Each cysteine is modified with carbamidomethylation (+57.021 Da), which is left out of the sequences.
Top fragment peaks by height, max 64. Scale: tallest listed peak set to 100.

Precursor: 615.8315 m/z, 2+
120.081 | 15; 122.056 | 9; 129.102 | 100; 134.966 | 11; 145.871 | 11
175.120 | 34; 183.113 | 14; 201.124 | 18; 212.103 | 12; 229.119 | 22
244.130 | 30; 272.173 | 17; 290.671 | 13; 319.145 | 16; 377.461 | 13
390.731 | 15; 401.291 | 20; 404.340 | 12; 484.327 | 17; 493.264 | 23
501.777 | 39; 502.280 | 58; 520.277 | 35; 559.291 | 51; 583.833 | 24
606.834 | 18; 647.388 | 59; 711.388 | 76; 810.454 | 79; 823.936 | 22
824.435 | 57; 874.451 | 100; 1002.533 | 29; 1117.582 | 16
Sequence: LDKYYM[Oxidation]LIR (99%)
Modified residues: oxidation on M6 | Elemental formula: C57H91N13O15S | Precursor mass error: +0.5 ppm | Share of listed intensity explained: 59% | Cleavages seen: 6 of 8 | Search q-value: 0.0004 | Protein's organism: Homo sapiens | Precursor neutral mass: 1229.648 Da | Order taken from the database: Y5-M6
Annotated peaks: 175.120 y1; 401.291 y3; 711.388 y5; 874.451 y6; 501.777 y7^2+; 1117.582 y8; 559.291 y8^2+; 229.119 b2; 520.277 b4; 484.327 y4-CH4SO; 647.388 y5-CH4SO; 810.454 y6-CH4SO; 493.264 y7-NH3^2+; 201.124 a2; 583.833 precursor-CH4SO^2+; 244.130 int DK

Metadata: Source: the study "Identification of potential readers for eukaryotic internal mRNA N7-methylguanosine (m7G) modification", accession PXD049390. This sample is of Homo sapiens origin. Recorded for this sample: strain: HepG2; material: cell lysate; extract: biotinylated RNA probe streptavidin pull-down; fraction: gel band 03. The protease used was trypsin. For these measurements the instrument was Orbitrap Fusion Lumos.